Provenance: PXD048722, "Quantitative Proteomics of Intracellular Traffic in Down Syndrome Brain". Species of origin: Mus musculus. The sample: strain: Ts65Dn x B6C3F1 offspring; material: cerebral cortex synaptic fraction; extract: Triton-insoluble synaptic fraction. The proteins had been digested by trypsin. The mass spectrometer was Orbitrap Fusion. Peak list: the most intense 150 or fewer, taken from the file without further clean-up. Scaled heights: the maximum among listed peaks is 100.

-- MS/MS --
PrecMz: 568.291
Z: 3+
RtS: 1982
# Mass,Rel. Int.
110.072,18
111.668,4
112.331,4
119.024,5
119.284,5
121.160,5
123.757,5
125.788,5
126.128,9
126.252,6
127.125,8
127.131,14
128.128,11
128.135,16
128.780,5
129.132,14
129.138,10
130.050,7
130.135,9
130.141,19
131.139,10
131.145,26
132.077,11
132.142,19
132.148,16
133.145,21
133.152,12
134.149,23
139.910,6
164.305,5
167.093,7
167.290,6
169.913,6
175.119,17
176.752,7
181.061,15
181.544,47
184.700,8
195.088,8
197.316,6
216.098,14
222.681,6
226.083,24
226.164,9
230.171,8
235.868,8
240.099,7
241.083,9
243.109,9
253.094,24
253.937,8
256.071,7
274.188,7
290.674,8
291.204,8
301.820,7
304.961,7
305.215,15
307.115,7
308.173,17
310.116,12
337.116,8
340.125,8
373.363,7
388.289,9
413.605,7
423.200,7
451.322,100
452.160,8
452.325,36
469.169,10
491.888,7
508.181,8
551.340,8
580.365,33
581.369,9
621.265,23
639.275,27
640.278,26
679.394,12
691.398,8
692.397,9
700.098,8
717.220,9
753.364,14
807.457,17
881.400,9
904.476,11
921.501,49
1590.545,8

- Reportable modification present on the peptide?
  Yes; a TMTpro tag on K12.

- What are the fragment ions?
  451.322,y1
226.164,y1^2
580.365,y2
308.173,b3
423.200,b4
639.275,b6
881.400,b8
691.398,y3-NH3
621.265,b6-H2O
310.116,int(GHD)
340.125,int(HDS)
469.169,int(HDSE)
110.072,imm H
305.215,intact tag
126.128,reporter
127.125,reporter
127.131,reporter
128.128,reporter
128.135,reporter
129.132,reporter
129.138,reporter
130.135,reporter
130.141,reporter
131.139,reporter
131.145,reporter
132.142,reporter
132.148,reporter
133.145,reporter
133.152,reporter
134.149,reporter
452.325,y1 13C
581.369,y2 13C

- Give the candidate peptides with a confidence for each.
  IGHDSELENQEK(tmtpro)
Posterior probability: 99%

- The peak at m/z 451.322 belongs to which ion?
  The ion observed at m/z 451.322 is y1. It represents the last residue (K), charge 1+.

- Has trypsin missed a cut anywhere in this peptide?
  No, none.

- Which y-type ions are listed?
  y1 and y2.